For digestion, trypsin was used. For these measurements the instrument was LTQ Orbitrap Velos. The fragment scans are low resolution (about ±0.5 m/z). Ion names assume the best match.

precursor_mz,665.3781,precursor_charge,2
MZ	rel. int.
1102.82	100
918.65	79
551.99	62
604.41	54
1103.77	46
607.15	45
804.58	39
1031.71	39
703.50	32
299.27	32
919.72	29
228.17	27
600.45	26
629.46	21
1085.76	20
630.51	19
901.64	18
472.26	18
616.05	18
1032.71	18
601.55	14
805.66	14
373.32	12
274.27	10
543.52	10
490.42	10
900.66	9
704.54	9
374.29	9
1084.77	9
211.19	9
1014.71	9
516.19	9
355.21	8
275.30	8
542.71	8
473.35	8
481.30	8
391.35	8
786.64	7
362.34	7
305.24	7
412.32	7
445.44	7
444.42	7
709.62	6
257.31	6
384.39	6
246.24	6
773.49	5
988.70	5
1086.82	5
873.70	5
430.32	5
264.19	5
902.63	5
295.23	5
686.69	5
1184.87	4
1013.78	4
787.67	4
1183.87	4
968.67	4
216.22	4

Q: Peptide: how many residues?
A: Peptide length = 12 residues.

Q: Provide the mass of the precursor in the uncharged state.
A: The m/z less the proton mass (1.00728), all multiplied by 2, is 1328.742 Da.

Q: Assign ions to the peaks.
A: 275.30 y2, 362.34 y3, 490.42 y4, 604.41 y5, 703.50 y6, 804.58 y7, 918.65 y8, 1031.71 y9, 1102.82 y10, 551.99 y10(2+), 616.05 y11(2+), 228.17 b2, 299.27 b3, 412.32 b4, 968.67 b9, 1183.87 b11, 257.31 y2-18, 786.64 y7-18, 900.66 y8-18, 901.64 y8-17, 1013.78 y9-18, 1014.71 y9-17, 1084.77 y10-18, 1085.76 y10-17, 607.15 y11-18(2+), 211.19 b2-17, 709.62 b7-17, 384.39 a4, 704.54 y6 13C, 787.67 y7-18 13C, 805.66 y7 13C, 902.63 y8-17 13C, 919.72 y8 13C, 1032.71 y9 13C, 1086.82 y10-17 13C, 1103.77 y10 13C

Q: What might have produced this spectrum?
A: VQALNTVNQSKK - 0.99

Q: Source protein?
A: SH3 and PX domain-containing protein 2A (SH3PXD2A, Q5TCZ1), residues 933 to 944.